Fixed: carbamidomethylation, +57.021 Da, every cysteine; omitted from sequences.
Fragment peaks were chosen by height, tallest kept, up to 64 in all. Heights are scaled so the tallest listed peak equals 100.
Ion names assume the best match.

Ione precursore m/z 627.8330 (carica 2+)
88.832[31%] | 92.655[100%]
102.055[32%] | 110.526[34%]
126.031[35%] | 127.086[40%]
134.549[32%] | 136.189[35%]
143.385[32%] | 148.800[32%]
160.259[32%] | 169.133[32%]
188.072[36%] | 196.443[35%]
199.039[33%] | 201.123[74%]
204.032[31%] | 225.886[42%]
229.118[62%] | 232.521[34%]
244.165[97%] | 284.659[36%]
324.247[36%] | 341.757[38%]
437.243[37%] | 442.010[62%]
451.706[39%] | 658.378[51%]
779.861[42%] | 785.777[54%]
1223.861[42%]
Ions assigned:
102.055 immonium E
201.123 a_2+
229.118 b_2+
244.165 y_2+
658.378 y_6+
Proposed peptide: VEGPDVDVSLPK [90%]
Precursor mass error: +0.9 ppm
Intensity explained: 23%
Bonds covered: 3 of 11
Protein match: AHNAK nucleoprotein (AHNAK, A0A671VWS5)
Protein's organism: Sparus aurata

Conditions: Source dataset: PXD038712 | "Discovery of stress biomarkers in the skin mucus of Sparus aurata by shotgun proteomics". In terms of species, the sample is from Sparus aurata. Sample conditions: material: skin mucus; treatment: hypoxia. Digested with trypsin. The mass spectrometer used for acquisition was Q Exactive.